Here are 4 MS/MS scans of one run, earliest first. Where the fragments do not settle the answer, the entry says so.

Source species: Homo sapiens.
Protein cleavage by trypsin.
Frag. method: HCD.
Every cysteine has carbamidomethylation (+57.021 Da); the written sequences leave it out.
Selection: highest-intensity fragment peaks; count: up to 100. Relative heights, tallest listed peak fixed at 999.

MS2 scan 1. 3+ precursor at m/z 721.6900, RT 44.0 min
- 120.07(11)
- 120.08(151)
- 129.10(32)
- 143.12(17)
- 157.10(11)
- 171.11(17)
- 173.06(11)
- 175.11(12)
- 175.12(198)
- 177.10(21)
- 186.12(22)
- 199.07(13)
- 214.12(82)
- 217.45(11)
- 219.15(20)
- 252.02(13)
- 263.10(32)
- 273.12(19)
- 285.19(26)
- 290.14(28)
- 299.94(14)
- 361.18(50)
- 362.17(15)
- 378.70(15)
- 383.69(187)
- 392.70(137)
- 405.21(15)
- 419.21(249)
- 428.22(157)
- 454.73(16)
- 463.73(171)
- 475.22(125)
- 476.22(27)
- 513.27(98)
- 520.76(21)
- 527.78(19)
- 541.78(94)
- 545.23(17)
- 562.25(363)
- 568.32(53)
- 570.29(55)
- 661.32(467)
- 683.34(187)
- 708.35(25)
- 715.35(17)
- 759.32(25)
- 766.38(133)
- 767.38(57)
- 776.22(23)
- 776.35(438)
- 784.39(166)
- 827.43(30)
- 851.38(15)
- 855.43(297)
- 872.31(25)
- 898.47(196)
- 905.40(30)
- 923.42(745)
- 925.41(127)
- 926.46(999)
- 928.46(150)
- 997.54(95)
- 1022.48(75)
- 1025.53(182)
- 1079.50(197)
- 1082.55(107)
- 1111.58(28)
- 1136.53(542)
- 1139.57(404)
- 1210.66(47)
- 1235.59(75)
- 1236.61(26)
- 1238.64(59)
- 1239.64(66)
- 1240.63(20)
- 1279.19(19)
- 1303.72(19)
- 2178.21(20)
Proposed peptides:
1. [Acetyl]-RGTGGVDTAAVGGVFDVSNADR, high, 90%
PTMs: acetylation on the N-terminus
Chemical formula: C89H143N29O34
Cleavages seen: 13 of 21
From protein: Creatine kinase B-type (CKB, P12277)
Neutral mass: 2162.048 Da
Fragment assignments: y8 (923.42) | y11 (1136.53) | y6 (661.32) | y7 (776.35) | y5 (562.25) | y1 (175.12) | y10 (1079.50) | immonium F (120.08) | y4 (475.22) | internal GGV (214.12) | y9 (1022.48) | y12 (1235.59) | b6 (570.29) | y3 (361.18) | internal FD (263.10) | internal GV-28 (129.10) | y8-18 (905.40) | y2 (290.14) | y7-17 (759.32) | b14 (1240.63) | y2-17 (273.12) | internal AV (171.11) | internal AV-28 (143.12) | y5-17 (545.23) | internal VFD (362.17) | internal GV (157.10)

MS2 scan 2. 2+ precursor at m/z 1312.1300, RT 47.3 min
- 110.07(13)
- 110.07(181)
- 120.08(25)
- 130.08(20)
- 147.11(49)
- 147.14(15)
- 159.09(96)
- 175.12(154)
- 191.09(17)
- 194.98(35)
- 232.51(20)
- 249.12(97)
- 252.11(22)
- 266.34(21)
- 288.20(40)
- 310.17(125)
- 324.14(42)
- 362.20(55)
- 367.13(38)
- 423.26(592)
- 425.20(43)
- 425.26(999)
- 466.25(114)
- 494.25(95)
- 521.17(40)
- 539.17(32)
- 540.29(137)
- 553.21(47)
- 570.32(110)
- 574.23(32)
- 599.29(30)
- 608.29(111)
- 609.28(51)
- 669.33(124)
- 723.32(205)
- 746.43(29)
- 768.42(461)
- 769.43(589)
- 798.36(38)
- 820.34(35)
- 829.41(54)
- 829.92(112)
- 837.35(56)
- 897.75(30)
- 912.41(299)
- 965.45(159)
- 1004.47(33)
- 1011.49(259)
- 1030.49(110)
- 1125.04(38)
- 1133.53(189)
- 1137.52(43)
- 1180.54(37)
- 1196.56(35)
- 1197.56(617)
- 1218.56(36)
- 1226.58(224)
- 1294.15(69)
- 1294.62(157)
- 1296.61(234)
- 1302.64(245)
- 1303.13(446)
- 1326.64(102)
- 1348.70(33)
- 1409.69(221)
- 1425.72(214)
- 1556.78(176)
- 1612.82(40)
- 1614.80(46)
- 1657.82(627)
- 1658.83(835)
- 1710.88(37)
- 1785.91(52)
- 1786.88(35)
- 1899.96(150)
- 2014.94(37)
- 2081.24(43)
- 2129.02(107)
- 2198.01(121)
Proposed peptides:
1. GIWHNDNKTFLVWVNEEDHLR picked at isotope +1, high, 90%
PTMs: none
Chemical formula: C119H172N34O34
Cleavages seen: 19 of 20
From protein: Creatine kinase B-type (CKB, P12277)
Neutral mass: 2622.245 Da (M+1 peak)
Fragment assignments: y3 (425.26) | y13 isotope (1658.83) | y13 (1657.82) | y9 (1197.56) | precursor-17(2+) (1303.13) | y7 (912.41) | y8 (1011.49) | precursor-18(2+) (1302.64) | y10 (1296.61) | y19(2+) (1226.58) | y11 (1409.69) | b12 (1425.72) | b6 (723.32) | y18(2+) (1133.53) | immonium H (110.07) | y12 (1556.78) | b8 (965.45) | y1 (175.12) | y15 (1899.96) | y4 (540.29) | y5 (669.33) | b18 (2198.01) | a4 (466.25) | y13(2+) isotope (829.92) | b5 (608.29) | y17 (2129.02) | b11 (1326.64) | internal TF (249.12) | immonium W (159.09) | b4 (494.25) | b7 (837.35) | internal TFL (362.20) | y13(2+) (829.41) | y14 (1785.91) | internal WHND (553.21) | internal WH (324.14) | y2 (288.20) | y6 (798.36) | y18-17(2+) (1125.04) | internal HND (367.13) | b14 (1710.88) | y9-17 (1180.54) | b10-17 (1196.56) | b7-17 (820.34) | immonium F (120.08) | internal HN (252.11)

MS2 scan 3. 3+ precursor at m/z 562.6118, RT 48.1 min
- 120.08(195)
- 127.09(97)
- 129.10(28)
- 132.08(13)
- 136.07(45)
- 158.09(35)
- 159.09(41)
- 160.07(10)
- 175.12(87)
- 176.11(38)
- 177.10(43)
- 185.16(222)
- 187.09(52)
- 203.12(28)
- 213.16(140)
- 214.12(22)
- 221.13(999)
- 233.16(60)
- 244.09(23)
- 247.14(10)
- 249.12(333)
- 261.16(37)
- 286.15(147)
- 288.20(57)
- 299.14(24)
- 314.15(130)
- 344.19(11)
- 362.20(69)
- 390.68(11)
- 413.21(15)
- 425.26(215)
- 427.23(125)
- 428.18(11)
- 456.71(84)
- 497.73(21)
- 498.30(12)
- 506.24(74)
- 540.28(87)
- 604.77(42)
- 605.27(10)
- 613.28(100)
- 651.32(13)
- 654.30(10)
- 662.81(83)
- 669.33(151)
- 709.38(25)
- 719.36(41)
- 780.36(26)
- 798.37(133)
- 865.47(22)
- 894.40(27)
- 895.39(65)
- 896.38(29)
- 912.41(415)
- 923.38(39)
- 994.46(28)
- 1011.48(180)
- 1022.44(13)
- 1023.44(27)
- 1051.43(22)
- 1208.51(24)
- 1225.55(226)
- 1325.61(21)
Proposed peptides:
1. [Acetyl]-SFLVWVNEEDHLR, very high, 99%
PTMs: acetylation on the N-terminus
Chemical formula: C77H112N20O23
Cleavages seen: 8 of 12
From protein: Creatine kinase M-type (CKM, P06732)
Neutral mass: 1684.814 Da
Fragment assignments: y7 (912.41) | a2 (249.12) | internal LV-28 (185.16) | y3 (425.26) | immonium F (120.08) | y8 (1011.48) | y5 (669.33) | internal VW (286.15) | internal LV (213.16) | y6 (798.37) | y4 (540.28) | y1 (175.12) | y7(2+) (456.71) | y8(2+) (506.24) | a3 (362.20) | y7-17 (895.39) | internal FL-28 (233.16) | y2 (288.20) | immonium W (159.09) | internal FL (261.16) | y8-17 (994.46) | y7-18 (894.40) | y6-18 (780.36) | internal NE (244.09) | internal VN (214.12) | y8-17(2+) (497.73) | y5-18 (651.32) | internal LVWV (498.30) | y6-18(2+) (390.68)

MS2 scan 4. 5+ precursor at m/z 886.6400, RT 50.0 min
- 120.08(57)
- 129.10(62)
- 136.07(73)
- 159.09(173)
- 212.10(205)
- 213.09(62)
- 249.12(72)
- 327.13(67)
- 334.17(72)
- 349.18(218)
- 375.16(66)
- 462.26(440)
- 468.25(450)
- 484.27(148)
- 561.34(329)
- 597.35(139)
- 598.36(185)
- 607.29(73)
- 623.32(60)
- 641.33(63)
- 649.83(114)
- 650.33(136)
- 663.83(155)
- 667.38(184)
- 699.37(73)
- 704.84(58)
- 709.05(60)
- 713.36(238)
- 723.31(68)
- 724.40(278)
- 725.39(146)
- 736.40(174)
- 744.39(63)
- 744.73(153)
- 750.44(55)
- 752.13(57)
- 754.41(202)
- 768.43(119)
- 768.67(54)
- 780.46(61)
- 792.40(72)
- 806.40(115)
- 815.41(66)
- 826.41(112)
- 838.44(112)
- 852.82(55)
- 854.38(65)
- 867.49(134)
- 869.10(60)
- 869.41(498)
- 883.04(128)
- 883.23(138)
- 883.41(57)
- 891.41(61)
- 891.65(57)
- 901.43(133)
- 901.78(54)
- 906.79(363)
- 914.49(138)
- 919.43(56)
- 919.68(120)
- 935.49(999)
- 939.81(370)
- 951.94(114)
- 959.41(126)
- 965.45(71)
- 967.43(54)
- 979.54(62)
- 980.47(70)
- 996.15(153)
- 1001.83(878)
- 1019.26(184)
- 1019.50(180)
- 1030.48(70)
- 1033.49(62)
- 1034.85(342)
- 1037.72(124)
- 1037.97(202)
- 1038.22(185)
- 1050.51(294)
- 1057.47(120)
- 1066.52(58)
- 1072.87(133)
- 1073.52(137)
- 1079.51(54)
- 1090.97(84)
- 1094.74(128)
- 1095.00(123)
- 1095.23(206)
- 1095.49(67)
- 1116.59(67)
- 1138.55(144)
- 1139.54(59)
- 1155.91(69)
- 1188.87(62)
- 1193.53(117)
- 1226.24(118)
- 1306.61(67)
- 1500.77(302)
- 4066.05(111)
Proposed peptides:
1. GIWHNDNKTFLVWVNEEDHLRVISMQ[Deamidated]KGGNMKEVFTR, very low, 35%
2. GIWHNDNKTFLVWVNEEDHLRVISMQKGGN[Deamidated]MKEVFTR, very low, 30%
3. GIWHNDNKTFLVWVN[Deamidated]EEDHLRVISMQKGGNMKEVFTR, very low, 15%
4. GIWHNDNKTFLVWVNEEDHLRVISMQKGGNMKEVFTR picked at isotope +1, very low, 10%
From protein: Creatine kinase B-type (CKB, P12277)
Neutral mass: 4428.164 Da
Fragment assignments for the first candidate: b12(2+) (713.36) | immonium W (159.09) | b11(2+) (663.83) | y19(3+) (744.73) | y10 (1138.55) | precursor-17(5+) (883.23) | y27(3+) (1072.87) | precursor-18(5+) (883.04) | b13(2+) (806.40) | b10(2+) (607.29) | b8 (965.45) | b6 (723.31) | y19(2+) (1116.59) | y34(5+) (815.41) | b17-17(2+) (1033.49) | y22(3+) (869.10) | b12-17(2+) (704.84) | immonium F (120.08) | b22(3+) (901.78)